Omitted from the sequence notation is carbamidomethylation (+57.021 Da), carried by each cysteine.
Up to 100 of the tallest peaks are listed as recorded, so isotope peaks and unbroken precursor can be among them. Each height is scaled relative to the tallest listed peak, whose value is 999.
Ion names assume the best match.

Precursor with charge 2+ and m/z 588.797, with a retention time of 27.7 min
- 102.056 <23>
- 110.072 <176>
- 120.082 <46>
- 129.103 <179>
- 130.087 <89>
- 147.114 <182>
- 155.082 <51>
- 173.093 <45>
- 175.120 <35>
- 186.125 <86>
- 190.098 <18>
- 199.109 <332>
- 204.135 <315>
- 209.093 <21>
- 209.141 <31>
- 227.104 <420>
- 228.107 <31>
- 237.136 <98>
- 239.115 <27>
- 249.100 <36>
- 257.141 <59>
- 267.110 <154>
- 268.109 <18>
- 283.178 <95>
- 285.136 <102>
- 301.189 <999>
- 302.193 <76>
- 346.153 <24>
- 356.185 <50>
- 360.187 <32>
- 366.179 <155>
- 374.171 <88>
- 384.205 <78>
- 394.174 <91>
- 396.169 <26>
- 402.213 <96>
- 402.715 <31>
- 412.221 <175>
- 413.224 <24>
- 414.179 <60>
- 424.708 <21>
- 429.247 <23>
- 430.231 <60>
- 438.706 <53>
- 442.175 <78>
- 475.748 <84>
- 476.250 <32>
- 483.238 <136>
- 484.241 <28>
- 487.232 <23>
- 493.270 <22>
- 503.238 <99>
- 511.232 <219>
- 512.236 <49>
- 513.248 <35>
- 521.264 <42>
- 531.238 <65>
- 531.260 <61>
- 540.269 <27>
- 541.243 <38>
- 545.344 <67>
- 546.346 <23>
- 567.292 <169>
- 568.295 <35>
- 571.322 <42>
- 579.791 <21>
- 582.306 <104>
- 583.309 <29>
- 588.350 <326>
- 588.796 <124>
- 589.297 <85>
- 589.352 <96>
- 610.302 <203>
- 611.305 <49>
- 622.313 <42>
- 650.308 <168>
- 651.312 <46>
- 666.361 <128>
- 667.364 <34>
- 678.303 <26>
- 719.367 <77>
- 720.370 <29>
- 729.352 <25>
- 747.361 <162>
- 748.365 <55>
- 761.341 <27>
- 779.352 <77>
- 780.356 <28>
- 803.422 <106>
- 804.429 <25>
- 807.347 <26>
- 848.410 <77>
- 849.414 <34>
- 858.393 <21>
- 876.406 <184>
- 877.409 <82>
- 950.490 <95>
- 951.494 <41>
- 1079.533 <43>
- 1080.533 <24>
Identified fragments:
m/z 102.056: imm E
m/z 110.072: imm H
m/z 120.082: imm F
m/z 129.103: y1-H2O
m/z 130.087: y1-NH3
m/z 147.114: y1
m/z 155.082: PG internal
m/z 186.125: y2-H2O
m/z 199.109: a2
m/z 204.135: y2
m/z 209.093: b2-H2O
m/z 209.141: HV-CO internal
m/z 227.104: b2
m/z 228.107: b2 M+1
m/z 237.136: HV internal
m/z 239.115: HE-CO internal
m/z 249.100: HE-H2O internal
m/z 257.141: FH-CO internal
m/z 267.110: HE internal
m/z 283.178: y3-H2O
m/z 285.136: FH internal
m/z 301.189: y3
m/z 302.193: y3 M+1
m/z 366.179: VHE internal
m/z 374.171: b3
m/z 384.205: FHV internal
m/z 396.169: EFH-H2O internal
m/z 402.213: y7^2
m/z 402.715: y7^2 M+1
m/z 412.221: y4-H2O
m/z 413.224: y4-H2O M+1
m/z 414.179: EFH internal
m/z 430.231: y4
m/z 438.706: b7^2
m/z 475.748: y8^2
m/z 476.250: y8^2 M+1
m/z 483.238: a4
m/z 484.241: a4 M+1
m/z 487.232: b8^2
m/z 503.238: HVHE internal
m/z 511.232: b4
m/z 512.236: b4 M+1
m/z 513.248: EFHV internal
m/z 521.264: FHVH internal
m/z 531.260: y9-H2O^2
m/z 540.269: y9^2
m/z 567.292: y5
m/z 568.295: y5 M+1
m/z 579.791: precursor-H2O^2
m/z 582.306: a5
m/z 583.309: a5 M+1
m/z 588.796: precursor^2
m/z 589.297: precursor^2 M+1
m/z 610.302: b5
m/z 611.305: b5 M+1
m/z 666.361: y6
m/z 667.364: y6 M+1
m/z 719.367: a6
m/z 720.370: a6 M+1
m/z 729.352: b6-H2O
m/z 747.361: b6
m/z 748.365: b6 M+1
m/z 803.422: y7
m/z 804.429: y7 M+1
m/z 848.410: a7
m/z 849.414: a7 M+1
m/z 858.393: b7-H2O
m/z 876.406: b7
m/z 877.409: b7 M+1
m/z 950.490: y8
m/z 951.494: y8 M+1
m/z 1079.533: y9
m/z 1080.533: y9 M+1
Ranking:
* PEFHVHEPGK, probability 0.99
PTMs: none | Explained intensity: 83% | Bond coverage: 9 of 9 | Species: Homo sapiens | Observed mass: 1175.579 Da | Order not fixed by the main ion series: none

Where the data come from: Species of origin: Homo sapiens. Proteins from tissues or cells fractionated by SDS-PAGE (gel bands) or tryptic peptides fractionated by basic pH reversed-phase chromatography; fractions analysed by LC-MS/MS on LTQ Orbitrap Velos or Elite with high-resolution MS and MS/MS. Recorded for this sample: clinical group: histologically normal; time: adult; material: heart; extract: basic reversed-phase peptide fractionation; method: basic reversed-phase fractionation, LTQ Orbitrap Velos; fraction: 23. Digestion enzyme: trypsin. Fragment ions were generated by HCD.